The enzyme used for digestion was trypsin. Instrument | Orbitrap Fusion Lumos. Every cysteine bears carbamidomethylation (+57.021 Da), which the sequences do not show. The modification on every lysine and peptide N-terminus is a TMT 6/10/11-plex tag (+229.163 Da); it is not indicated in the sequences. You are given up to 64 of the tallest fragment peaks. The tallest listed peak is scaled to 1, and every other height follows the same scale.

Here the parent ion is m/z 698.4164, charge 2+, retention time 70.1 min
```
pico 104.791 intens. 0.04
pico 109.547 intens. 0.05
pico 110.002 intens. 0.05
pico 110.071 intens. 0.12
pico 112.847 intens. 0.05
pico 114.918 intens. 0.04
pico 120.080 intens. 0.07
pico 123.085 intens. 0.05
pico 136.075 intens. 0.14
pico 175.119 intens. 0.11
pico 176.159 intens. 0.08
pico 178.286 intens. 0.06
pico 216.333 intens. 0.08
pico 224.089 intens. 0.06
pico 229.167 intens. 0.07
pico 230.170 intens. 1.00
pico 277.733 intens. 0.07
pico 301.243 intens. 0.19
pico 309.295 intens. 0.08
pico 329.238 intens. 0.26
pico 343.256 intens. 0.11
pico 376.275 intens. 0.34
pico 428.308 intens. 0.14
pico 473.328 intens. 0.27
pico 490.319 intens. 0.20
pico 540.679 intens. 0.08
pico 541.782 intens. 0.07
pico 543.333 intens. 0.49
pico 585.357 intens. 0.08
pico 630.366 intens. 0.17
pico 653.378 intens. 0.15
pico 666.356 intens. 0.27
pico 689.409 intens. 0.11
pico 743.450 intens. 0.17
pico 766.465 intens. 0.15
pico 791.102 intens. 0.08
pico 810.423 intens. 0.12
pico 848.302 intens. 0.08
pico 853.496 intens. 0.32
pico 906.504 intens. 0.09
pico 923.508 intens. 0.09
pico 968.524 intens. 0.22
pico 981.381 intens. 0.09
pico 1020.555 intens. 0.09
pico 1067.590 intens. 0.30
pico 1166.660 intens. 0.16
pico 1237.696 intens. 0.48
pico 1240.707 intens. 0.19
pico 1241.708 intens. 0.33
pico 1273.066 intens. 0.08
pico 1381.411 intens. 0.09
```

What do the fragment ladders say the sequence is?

The neutral mass of the precursor (m/z 698.4164, 2+) is 1394.818 Da.

y ions in order from the C-terminus, measured from water plus a proton (19.018):
y1 376.275: +357.257 = K(+229.16)
y2 490.319: +114.044 = N
y3 653.378: +163.059 = Y
y4 766.465: +113.087 = L/I
y5 853.496: +87.031 = S
y6 968.524: +115.028 = D
y7 1067.590: +99.066 = V
End of the y ladder to MH+: 328.24 = V with the terminal +229.16

Here is the b series, read from the N-terminus and starting from a proton (1.007):
b1 329.238: +328.231 = V with the terminal +229.16
b2 428.308: +99.070 = V
b3 543.333: +115.025 = D
b4 630.366: +87.033 = S
b5 743.450: +113.084 = L/I
b6 906.504: +163.054 = Y
b7 1020.555: +114.051 = N
Beyond the last b ion, up to the whole peptide (MH+, less water): 357.26 = K(+229.16)

Assigned peptide VVDSLYNK, theoretical mass 1394.818 Da. Telling L from I takes more than these masses.

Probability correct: 0.99
Marked peaks: 230.170 (tag ion); 543.333 (b3); 376.275 (y1); 853.496 (y5); 1067.590 (y7); 329.238 (b1); 968.524 (y6); 490.319 (y2); 301.243 (a1); 630.366 (b4); 743.450 (b5); 653.378 (y3); 766.465 (y4); 428.308 (b2); 136.075 (Imm-Y); 689.409 (precursor-H2O 2+); 906.504 (b6); 1020.555 (b7)